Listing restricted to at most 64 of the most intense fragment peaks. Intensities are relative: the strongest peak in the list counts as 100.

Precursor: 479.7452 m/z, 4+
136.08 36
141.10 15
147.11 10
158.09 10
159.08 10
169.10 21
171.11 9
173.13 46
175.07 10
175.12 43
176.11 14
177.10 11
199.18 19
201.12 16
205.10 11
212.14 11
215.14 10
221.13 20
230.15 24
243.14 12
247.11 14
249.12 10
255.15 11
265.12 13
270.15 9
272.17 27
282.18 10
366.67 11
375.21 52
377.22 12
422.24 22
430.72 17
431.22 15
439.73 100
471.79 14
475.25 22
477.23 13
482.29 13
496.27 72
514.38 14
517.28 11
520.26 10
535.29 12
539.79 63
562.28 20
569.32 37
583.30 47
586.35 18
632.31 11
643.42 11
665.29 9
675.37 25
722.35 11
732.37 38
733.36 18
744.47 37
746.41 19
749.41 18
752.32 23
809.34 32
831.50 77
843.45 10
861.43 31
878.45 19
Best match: TKFTGTDSSIEYSARPR
Assignment confidence: 99%
Monoisotopic mass: 1914.9436 Da | Error: +4.2 ppm | Matched intensity: 59% | Protein's organism: Mus musculus | Precursor neutral mass: 1914.952 Da | Residues whose order the peaks leave open: T1-K2, T4-G5, T6-D7, S13-R15
Fragment annotation: 439.73 -> y(7)^2, 496.27 -> y(8)^2, 539.79 -> y(9)^2, 375.21 -> y(6)^2, 583.30 -> y(10)^2, 173.13 -> int. SI-28, 175.12 -> y(1), 569.32 -> y(5)-17, 136.08 -> imm. Y, 861.43 -> y(7)-17, 272.17 -> y(2), 230.15 -> b(2), 221.13 -> int. FT-28, 878.45 -> y(7), 749.41 -> y(6), 733.36 -> b(7)-18, 586.35 -> y(5), 430.72 -> y(7)-18^2, 201.12 -> int. SI, 431.22 -> y(7)-17^2, 482.29 -> y(4)-17, 243.14 -> int. IE, 535.29 -> b(5), 377.22 -> b(3), 212.14 -> b(2)-18, 255.15 -> y(2)-17, 517.28 -> b(5)-18, 249.12 -> int. FT, 159.08 -> int. TG, 175.07 -> int. SS, 158.09 -> y(1)-17, 215.14 -> int. IE-28

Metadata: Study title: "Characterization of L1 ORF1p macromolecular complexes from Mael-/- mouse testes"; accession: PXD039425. Origin (species): Mus musculus. Digest: trypsin. The mass spectrometer used was Q Exactive, with HCD as the fragmentation method.